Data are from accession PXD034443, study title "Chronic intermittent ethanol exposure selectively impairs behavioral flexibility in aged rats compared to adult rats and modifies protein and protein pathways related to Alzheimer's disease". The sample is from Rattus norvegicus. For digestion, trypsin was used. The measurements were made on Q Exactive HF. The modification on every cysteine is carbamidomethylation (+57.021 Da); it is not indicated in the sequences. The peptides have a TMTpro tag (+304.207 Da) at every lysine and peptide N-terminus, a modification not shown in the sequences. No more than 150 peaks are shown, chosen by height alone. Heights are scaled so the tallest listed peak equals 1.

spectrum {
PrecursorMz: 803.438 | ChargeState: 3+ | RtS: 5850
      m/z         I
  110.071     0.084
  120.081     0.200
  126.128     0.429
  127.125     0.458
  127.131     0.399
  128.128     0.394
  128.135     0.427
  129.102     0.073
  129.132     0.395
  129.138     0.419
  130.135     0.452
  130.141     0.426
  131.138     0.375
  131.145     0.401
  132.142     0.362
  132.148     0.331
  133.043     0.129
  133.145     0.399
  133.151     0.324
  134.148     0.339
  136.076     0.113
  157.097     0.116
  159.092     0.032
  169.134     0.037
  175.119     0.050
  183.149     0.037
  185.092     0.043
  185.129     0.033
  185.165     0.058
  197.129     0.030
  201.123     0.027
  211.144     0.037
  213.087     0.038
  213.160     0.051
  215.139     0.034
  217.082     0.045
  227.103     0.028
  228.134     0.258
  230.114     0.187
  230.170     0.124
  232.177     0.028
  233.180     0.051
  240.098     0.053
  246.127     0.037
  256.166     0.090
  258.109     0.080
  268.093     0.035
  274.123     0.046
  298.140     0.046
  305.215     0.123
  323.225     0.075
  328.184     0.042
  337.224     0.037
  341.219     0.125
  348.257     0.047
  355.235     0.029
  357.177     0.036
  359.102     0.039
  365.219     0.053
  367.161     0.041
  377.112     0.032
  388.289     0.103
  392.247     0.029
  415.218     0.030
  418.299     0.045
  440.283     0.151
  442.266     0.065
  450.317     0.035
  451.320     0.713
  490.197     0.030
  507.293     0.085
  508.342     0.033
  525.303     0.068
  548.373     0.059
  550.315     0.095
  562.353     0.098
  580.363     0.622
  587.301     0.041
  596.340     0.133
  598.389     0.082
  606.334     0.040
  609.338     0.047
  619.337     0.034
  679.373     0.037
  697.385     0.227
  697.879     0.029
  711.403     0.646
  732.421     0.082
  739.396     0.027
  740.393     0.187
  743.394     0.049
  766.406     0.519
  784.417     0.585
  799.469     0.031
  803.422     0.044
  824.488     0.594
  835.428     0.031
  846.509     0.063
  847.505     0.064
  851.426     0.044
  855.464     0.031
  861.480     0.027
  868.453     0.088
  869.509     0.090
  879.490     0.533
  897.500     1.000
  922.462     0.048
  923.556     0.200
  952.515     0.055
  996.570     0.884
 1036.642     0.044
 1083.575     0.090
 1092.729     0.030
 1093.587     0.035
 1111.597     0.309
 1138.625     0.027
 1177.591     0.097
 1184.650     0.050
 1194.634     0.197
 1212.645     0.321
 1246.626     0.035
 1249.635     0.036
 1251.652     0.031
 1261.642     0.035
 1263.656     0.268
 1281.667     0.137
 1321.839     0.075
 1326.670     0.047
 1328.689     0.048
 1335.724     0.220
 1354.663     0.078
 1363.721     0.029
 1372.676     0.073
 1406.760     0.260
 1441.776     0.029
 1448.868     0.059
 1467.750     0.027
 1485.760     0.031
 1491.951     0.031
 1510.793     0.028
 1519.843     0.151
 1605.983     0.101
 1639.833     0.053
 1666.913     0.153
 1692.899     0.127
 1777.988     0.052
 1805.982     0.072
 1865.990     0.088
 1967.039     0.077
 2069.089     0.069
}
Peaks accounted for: 451.320 is y1; 580.363 is y2; 711.403 is y3; 824.488 is y4; 923.556 is y5; 1036.642 is y6; 392.247 is b1; 550.315 is b3; 697.385 is b4; 784.417 is b5; 897.500 is b6; 996.570 is b7; 1111.597 is b8; 1212.645 is b9; 1372.676 is b10; 1485.760 is b11; 562.353 is y2-H2O; 679.373 is b4-H2O; 766.406 is b5-H2O; 879.490 is b6-H2O; 1093.587 is b8-H2O; 1194.634 is b9-H2O; 1354.663 is b10-H2O; 1467.750 is b11-H2O; 869.509 is a6; 1184.650 is a9; 185.165 is int(LV-CO); 201.123 is int(SL); 213.160 is int(LV); 217.082 is int(DT); 246.127 is int(CL-CO); 274.123 is int(CL); 359.102 is int(DTC-H2O); 377.112 is int(DTC); 415.218 is int(SLVD); 490.197 is int(DTCL); 120.081 is Imm-F; 133.043 is Imm-C(cam); 305.215 is whole tag; 126.128 is reporter; 127.125 is reporter; 127.131 is reporter; 128.128 is reporter; 128.135 is reporter; 129.132 is reporter; 129.138 is reporter; 130.135 is reporter; 130.141 is reporter; 131.138 is reporter; 131.145 is reporter; 132.142 is reporter; 132.148 is reporter; 133.145 is reporter; 133.151 is reporter; 134.148 is reporter
Sequence: SGTFSLVDTCLVLMEK
How sure: 99%
Other possibilities: nothing close
Elemental formula: C94[13C]14H180N20[15N]4O32S2 | Monoisotopic mass: 2407.2988 Da | Bond coverage: 14 of 15 | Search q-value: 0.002 | From protein: Tyrosine-protein phosphatase non-receptor type 2 (Ptpn2, P35233) | Organism: Rattus norvegicus | Order not fixed by the main ion series: G2-T3